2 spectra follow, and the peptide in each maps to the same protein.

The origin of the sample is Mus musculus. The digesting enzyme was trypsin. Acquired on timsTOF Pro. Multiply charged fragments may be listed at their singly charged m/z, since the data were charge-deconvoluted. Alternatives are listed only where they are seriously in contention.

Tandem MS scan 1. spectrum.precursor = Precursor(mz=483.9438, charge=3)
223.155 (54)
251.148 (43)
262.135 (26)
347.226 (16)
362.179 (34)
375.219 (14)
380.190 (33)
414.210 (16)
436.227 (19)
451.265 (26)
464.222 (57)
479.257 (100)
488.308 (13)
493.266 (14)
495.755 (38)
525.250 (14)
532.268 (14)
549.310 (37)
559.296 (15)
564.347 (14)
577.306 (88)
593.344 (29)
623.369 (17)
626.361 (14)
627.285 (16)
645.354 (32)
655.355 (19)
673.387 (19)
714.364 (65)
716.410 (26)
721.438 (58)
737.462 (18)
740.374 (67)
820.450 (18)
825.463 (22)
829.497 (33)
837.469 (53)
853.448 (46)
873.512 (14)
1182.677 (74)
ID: HIPTQHLYIVTK
Certainty: 0.99
Peak labels:
a2	223.155
b2	251.148
y3	347.226
internal-HLY	414.210
internal-PTQH	464.222
b8^2	495.755
a5	549.310
b5-H2O	559.296
b5	577.306
y5	623.369
b6	714.364
y7	873.512

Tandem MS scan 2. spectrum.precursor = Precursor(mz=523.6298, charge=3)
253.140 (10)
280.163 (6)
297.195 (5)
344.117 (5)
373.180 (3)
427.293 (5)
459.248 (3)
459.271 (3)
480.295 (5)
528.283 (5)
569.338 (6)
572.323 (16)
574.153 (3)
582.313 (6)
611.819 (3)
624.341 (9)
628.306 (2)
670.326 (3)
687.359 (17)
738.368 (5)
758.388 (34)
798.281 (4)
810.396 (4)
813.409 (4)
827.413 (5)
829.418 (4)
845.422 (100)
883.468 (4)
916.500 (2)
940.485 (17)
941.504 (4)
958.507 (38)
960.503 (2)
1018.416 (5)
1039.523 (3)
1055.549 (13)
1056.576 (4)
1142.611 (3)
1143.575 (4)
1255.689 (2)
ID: SLILSPLSADLFHR
Certainty: 0.99
Peak labels:
b4	427.293
y3	459.248
y9^2	528.283
y4	572.323
y5-NH3	670.326
y5	687.359
y6	758.388
y7-H2O	827.413
y7	845.422
y8-H2O	940.485
y8	958.507
y9	1055.549
y10	1142.611
y11	1255.689

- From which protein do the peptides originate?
  Carboxylesterase 5A (Ces5a, Q6AW46).

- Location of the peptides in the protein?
  SLILSPLSADLFHR (234-247), HIPTQHLYIVTK (376-387).

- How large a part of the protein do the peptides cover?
  26/575 residues (5%).